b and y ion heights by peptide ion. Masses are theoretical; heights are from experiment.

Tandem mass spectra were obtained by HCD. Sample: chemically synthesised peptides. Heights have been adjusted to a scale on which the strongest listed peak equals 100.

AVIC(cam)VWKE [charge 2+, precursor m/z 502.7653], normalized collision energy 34
[
148.060 | 14 y1
171.113 | 72 b2
276.155 | 83 y2
284.197 | 10 b3
361.171 | 7 y5++
417.713 | 13 y6++
444.228 | 11 b4
462.235 | 76 y3
543.296 | 6 b5
561.303 | 45 y4
721.334 | 100 y5
729.375 | 2 b6
834.418 | 77 y6
933.486 | 4 y7
]

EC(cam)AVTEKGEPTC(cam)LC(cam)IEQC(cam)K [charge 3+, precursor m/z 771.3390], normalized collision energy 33
[
147.113 | 12 y1
290.081 | 48 b2
307.143 | 50 y2
361.118 | 32 b3
419.183 | 8 y6++
435.202 | 24 y3
460.186 | 7 b4
475.725 | 2 y7++
555.741 | 2 y8++
564.245 | 61 y4
654.791 | 21 y10++
677.329 | 50 y5
811.870 | 21 y13++
837.359 | 100 y6
875.393 | 13 b8
876.392 | 11 y14++
926.916 | 52 y15++
950.443 | 46 y7
976.450 | 23 y16++
1003.437 | 3 b17++
1004.435 | 16 b9
1011.968 | 24 y17++
1110.474 | 34 y8
1211.522 | 13 y9
1308.574 | 53 y10
1494.639 | 13 y12
]

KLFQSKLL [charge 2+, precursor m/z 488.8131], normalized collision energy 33
[
132.102 | 28 y1
242.186 | 25 b2
245.186 | 50 y2
366.724 | 6 b6++
373.281 | 19 y3
389.255 | 12 b3
423.266 | 47 b7++
460.313 | 31 y4
517.313 | 12 b4
588.372 | 16 y5
604.345 | 100 b5
732.440 | 97 b6
735.440 | 59 y6
845.524 | 12 b7
848.524 | 19 y7
]

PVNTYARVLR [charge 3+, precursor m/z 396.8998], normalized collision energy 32
[
175.119 | 29 y1
197.128 | 9 b2
288.203 | 3 y2
307.708 | 3 y5++
311.171 | 2 b3
387.271 | 6 y3
389.240 | 6 y6++
412.219 | 1 b4
439.764 | 13 y7++
496.785 | 100 y8++
546.320 | 97 y9++
614.410 | 2 y5
777.473 | 2 y6
878.521 | 1 y7
]

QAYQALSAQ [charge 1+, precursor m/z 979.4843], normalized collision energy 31
[
147.076 | 17 y1
200.103 | 42 b2
218.114 | 13 y2
305.146 | 9 y3
363.166 | 100 b3
418.230 | 8 y4
489.267 | 5 y5
491.225 | 21 b4
562.262 | 36 b5
675.346 | 12 b6
762.378 | 8 b7
]

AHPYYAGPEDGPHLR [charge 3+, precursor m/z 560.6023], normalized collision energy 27
[
175.119 | 2 y1
209.103 | 77 b2
261.661 | 2 y4++
288.203 | 2 y2
290.172 | 10 y5++
347.685 | 3 y6++
425.262 | 1 y3
460.733 | 8 y8++
469.219 | 1 b4
489.244 | 7 y9++
522.315 | 3 y4
524.762 | 4 y10++
551.235 | 3 b10++
579.336 | 12 y5
606.294 | 11 y11++
632.283 | 2 b5
687.826 | 5 y12++
694.363 | 5 y6
703.320 | 3 b6
736.352 | 100 y13++
760.341 | 8 b7
823.406 | 2 y7
920.458 | 8 y8
977.480 | 11 y9
1048.517 | 7 y10
1101.464 | 2 b10
1211.580 | 6 y11
]

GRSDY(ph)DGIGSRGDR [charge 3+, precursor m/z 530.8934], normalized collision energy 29
[
175.119 | 25 y1
214.130 | 4 b2
324.165 | 22 y6++
380.707 | 5 y7++
409.217 | 100 y8++
416.189 | 9 b4
588.246 | 20 y10++
645.759 | 10 y11++
689.275 | 29 y12++
708.781 | 43 b13++
774.245 | 42 b6
831.267 | 13 b7
944.351 | 8 b8
]

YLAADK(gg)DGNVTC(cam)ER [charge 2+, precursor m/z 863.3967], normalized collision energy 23
[
175.119 | 11 y1
277.155 | 28 b2
348.192 | 18 b3
419.229 | 17 b4
464.192 | 18 y3
534.256 | 20 b5
565.240 | 47 y4
689.804 | 59 y11++
725.323 | 100 y12++
835.373 | 52 y7
891.421 | 23 b7
950.400 | 49 y8
1161.553 | 23 b10
1192.537 | 34 y9
1262.601 | 15 b11
1307.564 | 34 y10
]

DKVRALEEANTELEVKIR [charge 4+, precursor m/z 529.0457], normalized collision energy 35
[
175.119 | 37 y1
208.653 | 5 y3++
244.129 | 14 b2
250.153 | 5 b4++
258.187 | 34 y4++
285.672 | 5 b5++
288.203 | 38 y2
322.708 | 11 y5++
342.214 | 14 b6++
343.198 | 6 b3
379.250 | 57 y6++
406.735 | 20 b7++
409.882 | 5 b11+++
416.298 | 74 y3
443.771 | 12 y7++
471.256 | 28 b8++
494.295 | 31 y8++
499.299 | 6 b4
506.775 | 34 b9++
515.366 | 95 y4
551.317 | 31 y9++
563.796 | 42 b10++
570.336 | 9 b5
586.835 | 25 y10++
590.995 | 8 y15+++
614.320 | 32 b11++
624.018 | 43 y16+++
644.409 | 100 y5
651.357 | 15 y11++
666.716 | 3 y17+++
678.841 | 23 b12++
683.420 | 9 b6
715.878 | 6 y12++
735.383 | 6 b13++
757.493 | 68 y6
799.905 | 3 b14++
812.462 | 12 b7
886.536 | 17 y7
941.505 | 9 b8
987.583 | 6 y8
1012.542 | 9 b9
1101.626 | 2 y9
1126.585 | 3 b10
]

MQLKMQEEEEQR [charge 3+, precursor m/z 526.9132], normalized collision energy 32
[
175.119 | 25 y1
260.106 | 75 b2
303.178 | 60 y2
373.190 | 10 b3
432.220 | 36 y3
445.217 | 3 b7++
474.207 | 1 y7++
501.285 | 11 b4
509.738 | 1 b8++
539.727 | 4 y8++
561.263 | 63 y4
603.775 | 85 y9++
632.326 | 4 b5
660.317 | 100 y10++
690.305 | 58 y5
724.346 | 29 y11++
760.384 | 5 b6
819.348 | 53 y6
889.427 | 3 b7
947.406 | 42 y7
1018.470 | 1 b8
1078.447 | 79 y8
1206.542 | 11 y9
]

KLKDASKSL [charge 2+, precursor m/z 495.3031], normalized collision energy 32
[
132.102 | 47 y1
219.134 | 100 y2
242.186 | 23 b2
347.229 | 23 y3
374.714 | 9 y7++
386.240 | 51 b7++
429.756 | 58 b8++
505.298 | 19 y5
620.325 | 21 y6
643.377 | 42 b6
748.420 | 86 y7
771.472 | 53 b7
861.504 | 42 y8
]

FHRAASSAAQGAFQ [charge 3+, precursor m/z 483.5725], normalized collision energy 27
[
147.076 | 78 y1
285.135 | 3 b2
294.145 | 37 y2
379.191 | 2 b7++
414.709 | 12 b8++
441.236 | 2 b3
450.228 | 14 b9++
514.257 | 28 b10++
542.768 | 100 b11++
578.286 | 46 b12++
583.310 | 2 b5
651.821 | 5 b13++
828.411 | 5 b8
899.448 | 9 b9
1027.507 | 1 b10
1084.528 | 1 b11
1155.565 | 5 b12
]

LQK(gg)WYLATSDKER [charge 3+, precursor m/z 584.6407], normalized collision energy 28
[
175.119 | 8 y1
242.150 | 32 b2
317.661 | 7 y5++
368.185 | 21 y6++
403.704 | 22 y7++
417.219 | 4 b5++
432.257 | 13 y3
460.246 | 17 y8++
473.761 | 7 b6++
484.288 | 17 b3
509.279 | 4 b7++
541.777 | 9 y9++
547.283 | 24 y4
634.315 | 34 y5
634.817 | 31 y10++
670.367 | 7 b4
724.880 | 3 b11++
735.363 | 57 y6
755.886 | 100 y11++
789.402 | 4 b12++
806.400 | 62 y7
819.915 | 22 y12++
833.430 | 17 b5
919.484 | 24 y8
946.515 | 10 b6
1082.548 | 14 y9
1268.627 | 5 y10
]

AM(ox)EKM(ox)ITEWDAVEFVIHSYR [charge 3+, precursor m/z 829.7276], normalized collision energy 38
[
175.119 | 31 y1
219.080 | 21 b2
281.640 | 16 y4++
338.182 | 23 y2
348.122 | 9 b3
387.716 | 2 y6++
419.196 | 2 b7++
425.214 | 45 y3
476.217 | 5 b4
483.717 | 5 b8++
562.273 | 63 y4
575.306 | 3 y9++
576.757 | 4 b9++
623.253 | 12 b5
634.270 | 22 b10++
669.789 | 9 b11++
675.357 | 68 y5
736.337 | 17 b6
774.426 | 58 y6
837.384 | 15 b7
921.494 | 82 y7
966.427 | 22 b8
1050.537 | 100 y8
1149.605 | 31 y9
1220.642 | 17 y10
1335.669 | 13 y11
]